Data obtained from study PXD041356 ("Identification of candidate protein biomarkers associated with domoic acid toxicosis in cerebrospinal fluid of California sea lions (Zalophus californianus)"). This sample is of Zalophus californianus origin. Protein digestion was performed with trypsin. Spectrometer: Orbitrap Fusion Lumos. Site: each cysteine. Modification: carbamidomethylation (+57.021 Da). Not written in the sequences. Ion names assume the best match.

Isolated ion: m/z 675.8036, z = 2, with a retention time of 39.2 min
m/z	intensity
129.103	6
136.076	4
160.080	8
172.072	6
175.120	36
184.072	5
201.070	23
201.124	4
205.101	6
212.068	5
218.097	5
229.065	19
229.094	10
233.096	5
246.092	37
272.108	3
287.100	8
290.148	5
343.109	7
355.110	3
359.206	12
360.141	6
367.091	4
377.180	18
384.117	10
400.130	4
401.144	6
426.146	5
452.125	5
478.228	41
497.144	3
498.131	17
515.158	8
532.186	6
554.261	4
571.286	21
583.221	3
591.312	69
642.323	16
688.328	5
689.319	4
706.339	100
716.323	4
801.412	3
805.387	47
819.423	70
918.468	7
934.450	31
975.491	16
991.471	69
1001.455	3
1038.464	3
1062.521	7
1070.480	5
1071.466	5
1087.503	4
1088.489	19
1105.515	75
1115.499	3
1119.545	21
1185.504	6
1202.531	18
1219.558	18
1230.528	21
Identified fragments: 175.120 [y1] | 290.148 [y2] | 377.180 [y3] | 478.228 [y4] | 591.312 [y5] | 706.339 [y6] | 819.423 [y7] | 934.450 [y8] | 991.471 [y9] | 1105.515 [y10] | 1219.558 [y11] | 246.092 [b2] | 532.186 [b5] | 688.328 [y6-H2O] | 689.319 [y6-NH3] | 801.412 [y7-H2O] | 1087.503 [y10-H2O] | 1088.489 [y10-NH3] | 1202.531 [y11-NH3] | 229.065 [b2-NH3] | 343.109 [b3-NH3] | 400.130 [b4-NH3] | 515.158 [b5-NH3] | 218.097 [a2] | 172.072 [internal NG] | 229.094 [internal NN] | 287.100 [internal NGD] | 401.144 [internal NNGD]
Putative peptide: MNNGDIDLTSDR [firm]
Mods: none
Elemental formula: C52H87N17O23S
Calculated mass: 1349.5881 Da
Error: +3.3 ppm
Matched intensity: 68%
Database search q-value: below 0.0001
From protein: Contactin-1 (CNTN1, A0A6J2D2P5)
Protein positions: 79-90
Organism: Zalophus californianus